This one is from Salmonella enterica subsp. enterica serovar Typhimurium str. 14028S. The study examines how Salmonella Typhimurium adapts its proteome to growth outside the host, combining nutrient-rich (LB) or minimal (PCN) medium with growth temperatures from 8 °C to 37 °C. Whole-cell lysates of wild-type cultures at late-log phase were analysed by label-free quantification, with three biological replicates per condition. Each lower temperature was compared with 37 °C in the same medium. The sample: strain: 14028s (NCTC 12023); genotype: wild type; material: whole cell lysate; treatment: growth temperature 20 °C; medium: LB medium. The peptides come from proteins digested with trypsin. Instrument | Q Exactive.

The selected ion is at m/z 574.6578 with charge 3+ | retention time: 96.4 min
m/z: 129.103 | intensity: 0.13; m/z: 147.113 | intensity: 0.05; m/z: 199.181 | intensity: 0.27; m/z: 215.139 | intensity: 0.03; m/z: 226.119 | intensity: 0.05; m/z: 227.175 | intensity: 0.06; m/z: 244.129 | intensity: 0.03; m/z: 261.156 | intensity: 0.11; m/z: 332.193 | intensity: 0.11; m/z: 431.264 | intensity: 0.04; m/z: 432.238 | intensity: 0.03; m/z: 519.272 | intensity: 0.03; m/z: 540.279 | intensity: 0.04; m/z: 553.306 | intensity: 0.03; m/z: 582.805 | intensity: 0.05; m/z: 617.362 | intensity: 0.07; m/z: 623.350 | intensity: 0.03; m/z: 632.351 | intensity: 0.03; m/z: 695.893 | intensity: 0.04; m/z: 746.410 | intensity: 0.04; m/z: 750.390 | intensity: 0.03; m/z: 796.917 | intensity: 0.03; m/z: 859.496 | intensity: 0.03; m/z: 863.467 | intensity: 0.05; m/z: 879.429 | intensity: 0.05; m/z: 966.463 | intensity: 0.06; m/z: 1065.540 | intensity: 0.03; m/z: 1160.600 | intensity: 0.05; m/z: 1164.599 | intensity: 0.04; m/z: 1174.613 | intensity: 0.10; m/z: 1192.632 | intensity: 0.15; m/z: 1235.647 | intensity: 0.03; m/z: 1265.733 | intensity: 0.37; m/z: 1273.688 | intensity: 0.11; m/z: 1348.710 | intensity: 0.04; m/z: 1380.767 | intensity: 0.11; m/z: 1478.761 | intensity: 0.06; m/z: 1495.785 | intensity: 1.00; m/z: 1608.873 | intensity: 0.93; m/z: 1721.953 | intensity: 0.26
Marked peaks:
m/z 147.113: y1
m/z 261.156: y2
m/z 332.193: y3
m/z 431.264: y4
m/z 617.362: y6
m/z 746.410: y7
m/z 859.496: y8
m/z 1265.733: y11
m/z 1380.767: y12
m/z 1495.785: y13
m/z 1608.873: y14
m/z 227.175: b2
m/z 863.467: b7
m/z 432.238: b7^2
m/z 553.306: b9^2
m/z 1192.632: b10
m/z 695.893: b12^2
m/z 129.103: y1-H2O
m/z 244.129: y2-NH3
m/z 1478.761: y13-NH3
m/z 1174.613: b10-H2O
m/z 1273.688: b11-H2O
m/z 199.181: a2
m/z 1721.953: prec
Match: ILDDLRHLESVVANK
How sure: 99%
PTMs: none | Chemical formula: C75H128N22O24 | Mass error: +2.5 ppm | Order not shown by the fragments: L5-H7